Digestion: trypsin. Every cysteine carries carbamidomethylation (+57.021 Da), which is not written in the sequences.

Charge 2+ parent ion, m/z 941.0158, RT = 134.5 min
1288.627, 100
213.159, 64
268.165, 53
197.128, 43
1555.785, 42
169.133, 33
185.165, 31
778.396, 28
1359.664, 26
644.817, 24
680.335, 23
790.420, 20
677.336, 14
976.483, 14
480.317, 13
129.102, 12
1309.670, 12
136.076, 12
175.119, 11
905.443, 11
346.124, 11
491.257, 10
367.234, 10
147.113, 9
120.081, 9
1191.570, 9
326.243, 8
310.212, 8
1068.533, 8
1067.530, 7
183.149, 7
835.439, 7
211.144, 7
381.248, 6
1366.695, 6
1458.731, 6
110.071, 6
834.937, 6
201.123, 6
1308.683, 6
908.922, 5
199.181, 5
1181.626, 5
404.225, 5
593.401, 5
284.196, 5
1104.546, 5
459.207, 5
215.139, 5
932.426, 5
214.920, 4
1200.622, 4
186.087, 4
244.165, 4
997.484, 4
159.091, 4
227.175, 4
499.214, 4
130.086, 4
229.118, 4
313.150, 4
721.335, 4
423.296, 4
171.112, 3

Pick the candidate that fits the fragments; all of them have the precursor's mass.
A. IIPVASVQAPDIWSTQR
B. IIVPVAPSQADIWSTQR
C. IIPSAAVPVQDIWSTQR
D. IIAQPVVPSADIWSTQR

B
The number of matched b and y ions is 9 for A, 20 for B, 7 for C and 8 for D.

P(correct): 99%
Marked peaks: y1 at 175.119, y3 at 404.225, y4 at 491.257, y5 at 677.336, y6 at 790.420, y7 at 905.443, y8 at 976.483, y9 at 1104.546, y10 at 1191.570, y11 at 1288.627, y11^2 at 644.817, y12 at 1359.664, y12^2 at 680.335, y13 at 1458.731, y14 at 1555.785, y14^2 at 778.396, b2 at 227.175, b3 at 326.243, b4 at 423.296, b6 at 593.401, a2 at 199.181, internal VP-CO at 169.133, internal VA at 171.112, internal IV-CO at 185.165, internal VP at 197.128, internal DI-CO at 201.123, internal IV at 213.159, internal DI at 229.118, internal PVA at 268.165, internal IVP at 310.212, internal PSQ at 313.150, internal VPVA at 367.234, internal PSQAD at 499.214, imm W at 159.091